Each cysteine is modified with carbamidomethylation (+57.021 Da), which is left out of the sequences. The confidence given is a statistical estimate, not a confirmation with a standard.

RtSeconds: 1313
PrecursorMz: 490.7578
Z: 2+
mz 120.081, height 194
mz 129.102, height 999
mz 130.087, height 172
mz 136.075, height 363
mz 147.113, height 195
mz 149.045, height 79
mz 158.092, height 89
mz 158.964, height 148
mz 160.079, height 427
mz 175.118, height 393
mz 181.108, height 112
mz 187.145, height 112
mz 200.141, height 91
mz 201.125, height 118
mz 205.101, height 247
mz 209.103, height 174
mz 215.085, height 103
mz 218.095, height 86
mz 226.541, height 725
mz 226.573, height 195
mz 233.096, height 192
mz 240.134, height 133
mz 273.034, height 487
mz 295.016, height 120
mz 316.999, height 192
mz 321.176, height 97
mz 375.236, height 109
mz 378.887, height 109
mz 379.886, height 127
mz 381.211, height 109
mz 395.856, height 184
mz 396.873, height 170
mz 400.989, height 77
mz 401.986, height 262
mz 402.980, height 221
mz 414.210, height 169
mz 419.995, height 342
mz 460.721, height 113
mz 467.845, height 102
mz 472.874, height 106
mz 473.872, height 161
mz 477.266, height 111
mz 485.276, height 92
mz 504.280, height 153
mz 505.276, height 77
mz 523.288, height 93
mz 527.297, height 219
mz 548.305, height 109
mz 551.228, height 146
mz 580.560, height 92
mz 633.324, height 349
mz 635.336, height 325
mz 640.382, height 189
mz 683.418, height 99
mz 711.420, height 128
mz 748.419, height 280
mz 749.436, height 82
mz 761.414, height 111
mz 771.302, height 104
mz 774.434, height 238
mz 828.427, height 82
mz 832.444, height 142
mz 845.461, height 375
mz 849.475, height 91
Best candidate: MTLSATASAK
Probability: 0.99
Mods: none | Chemical formula: C40H73N11O15S | Precursor mass error: +0.2 ppm | Neutral mass: 979.501 Da | Stretches of unproven order: T6-A9
Identified fragments:
- y1, 147.11
- y5, 477.27
- y6, 548.31
- y7, 635.34
- y8, 748.42
- y9, 849.48
- b2, 233.10
- y1-18, 129.10
- y1-17, 130.09
- y2-18, 200.14
- y2-17, 201.13
- y9-17, 832.44
- b2-18, 215.09
- a2, 205.10
Another precursor seems to contribute: RQELLAKEESLR, 3+, precursor 491.28. Ions: y1 175.12, y3 375.24, b3 414.21, y4 504.28, b4 527.30, y5 633.32, b5 640.38, b6 711.42, y6 761.41

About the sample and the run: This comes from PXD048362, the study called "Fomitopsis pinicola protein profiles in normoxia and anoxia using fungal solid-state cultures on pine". The biological material was derived from Fomitopsis pinicola. Digestion of the proteins employed trypsin. The mass spectrometer was Orbitrap Exploris 480.